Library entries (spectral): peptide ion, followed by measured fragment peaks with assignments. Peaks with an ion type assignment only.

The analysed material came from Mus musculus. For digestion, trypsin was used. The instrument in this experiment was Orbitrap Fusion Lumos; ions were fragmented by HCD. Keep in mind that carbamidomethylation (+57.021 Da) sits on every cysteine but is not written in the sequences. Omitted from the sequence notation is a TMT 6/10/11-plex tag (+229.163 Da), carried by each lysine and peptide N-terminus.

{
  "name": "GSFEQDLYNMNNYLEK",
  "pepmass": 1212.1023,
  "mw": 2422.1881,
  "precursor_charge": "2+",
  "Mz": [120.081, 230.170, 374.224, 376.276, 493.296, 505.319, 622.343, 650.334, 778.392, 893.421, 1006.507, 1283.608],
  "y": [0.12, 0.81, 0.11, 1.00, 0.11, 0.12, 0.08, 0.12, 0.14, 0.35, 0.14, 0.12],
  "annotation": ["F immonium", "tag ion", "b2", "y1", "a3", "y2", "a4", "b4", "b5", "b6", "b7", "b9"]
}
Posterior probability: 99%

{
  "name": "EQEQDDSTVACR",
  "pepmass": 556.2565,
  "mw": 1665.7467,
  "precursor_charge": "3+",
  "Mz": [175.119, 230.171, 318.123, 335.150, 359.214, 406.187, 459.277, 487.272, 505.256, 588.319, 599.289, 606.304, 616.315, 693.336, 744.374, 808.362, 859.402, 923.388, 974.423, 1144.489],
  "y": [0.32, 0.19, 0.28, 0.25, 0.51, 0.91, 0.20, 0.97, 0.53, 0.45, 0.21, 0.64, 1.00, 0.58, 0.34, 0.41, 0.30, 0.52, 0.20, 0.19],
  "annotation": ["y1", "tag ion", "y2-17", "y2", "b1", "y3", "a2", "b2", "y4", "a3", "b3-17", "y5", "b3", "y6", "b4", "y7", "b5", "y8", "b6", "b8-18"]
}
Posterior probability: 99%

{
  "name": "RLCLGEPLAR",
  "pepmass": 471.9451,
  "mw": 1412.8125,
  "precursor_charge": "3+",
  "Mz": [133.043, 143.118, 158.092, 171.113, 175.119, 183.149, 193.639, 211.144, 228.650, 229.130, 230.170, 246.156, 282.182, 330.197, 359.240, 415.250, 439.267, 456.293, 479.771, 482.329, 499.356, 528.298, 584.840, 642.358, 755.442, 812.464, 829.490, 915.470, 930.537, 941.507, 958.533, 1028.555],
  "y": [0.12, 0.07, 0.15, 0.10, 0.57, 0.18, 0.11, 0.10, 0.12, 0.13, 0.33, 0.11, 0.06, 0.09, 0.10, 0.25, 0.14, 0.94, 1.00, 0.30, 0.16, 0.71, 0.16, 0.90, 0.23, 0.20, 0.08, 0.11, 0.13, 0.10, 0.26, 0.09],
  "annotation": ["C(cam) immonium", "LG-28 internal", "y1-17", "LG internal", "y1", "PL-28 internal", "b1^2", "PL internal", "y4^2", "y2-17", "tag ion", "y2", "PLA internal", "b3^2", "y3", "b5^2", "y4-17", "y4", "b6^2", "b2-17", "b2", "b7^2", "b8^2", "y6", "y7", "b5-17", "b5", "y8", "a6", "b6-17", "b6", "y9"]
}
Posterior probability: 99%